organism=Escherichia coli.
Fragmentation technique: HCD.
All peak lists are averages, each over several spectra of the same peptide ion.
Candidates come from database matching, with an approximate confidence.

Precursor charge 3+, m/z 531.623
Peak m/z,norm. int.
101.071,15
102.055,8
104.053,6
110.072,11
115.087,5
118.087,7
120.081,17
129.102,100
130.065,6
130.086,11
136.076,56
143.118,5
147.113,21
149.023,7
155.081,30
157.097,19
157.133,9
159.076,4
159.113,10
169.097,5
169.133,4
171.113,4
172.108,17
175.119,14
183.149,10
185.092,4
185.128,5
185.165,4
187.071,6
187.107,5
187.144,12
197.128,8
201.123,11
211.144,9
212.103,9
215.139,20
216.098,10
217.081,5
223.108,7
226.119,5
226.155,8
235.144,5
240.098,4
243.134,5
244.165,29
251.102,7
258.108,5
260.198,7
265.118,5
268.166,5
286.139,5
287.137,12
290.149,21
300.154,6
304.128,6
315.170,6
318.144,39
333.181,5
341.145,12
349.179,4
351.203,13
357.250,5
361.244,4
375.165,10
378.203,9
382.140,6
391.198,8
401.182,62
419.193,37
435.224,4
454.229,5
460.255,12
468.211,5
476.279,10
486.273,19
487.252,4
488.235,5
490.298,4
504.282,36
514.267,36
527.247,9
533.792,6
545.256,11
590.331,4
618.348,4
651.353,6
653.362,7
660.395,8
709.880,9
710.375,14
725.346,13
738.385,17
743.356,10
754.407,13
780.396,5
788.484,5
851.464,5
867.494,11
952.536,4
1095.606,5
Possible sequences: {"GVQEIDYKDIATLK": "99%"}
Modifications: none; Chemical formula: C71H117N17O24; Monoisotopic mass: 1591.8457 Da; Share of listed intensity explained: 26%; Cleavages seen: 9 of 13; From protein: Small ribosomal subunit protein bS18 (rpsR, P0A7T7); Protein positions: 17-30; Organism: Escherichia coli
Fragment ions: 129.102 = a2, 136.076 = imm Y, 147.113 = y1, 157.097 = b2, 101.071 = imm Q, 710.375 = y12-NH3^2, 130.086 = y1-NH3, 476.279 = y8^2, 709.880 = y12-H2O^2, 102.055 = imm E, 660.395 = y6, 260.198 = y2, 533.792 = y9^2, 300.154 = internal DIA, 788.484 = y7, 590.331 = y10^2, 361.244 = y3